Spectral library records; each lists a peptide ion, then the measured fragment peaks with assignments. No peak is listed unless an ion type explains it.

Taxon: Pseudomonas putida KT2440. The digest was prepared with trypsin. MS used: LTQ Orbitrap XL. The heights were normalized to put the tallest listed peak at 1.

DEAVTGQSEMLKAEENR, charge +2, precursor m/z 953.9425
<peaks>
245.076   0.39 <b2>
289.162   0.14 <y2>
316.114   1.00 <b3>
415.184   0.16 <b4>
618.285   0.33 <y5>
696.326   0.17 <y12++>
746.374   0.26 <y6>
746.852   0.47 <y13++>
796.392   0.16 <y14++>
831.915   0.10 <y15++>
944.935   0.04 <parent-H2O++>
945.438   0.25 <parent-NH3++>
990.498   0.10 <y8>
1206.579   0.32 <y10>
1391.658   0.37 <y12>
1492.702   0.64 <y13>
</peaks>
Estimated probability: 0.99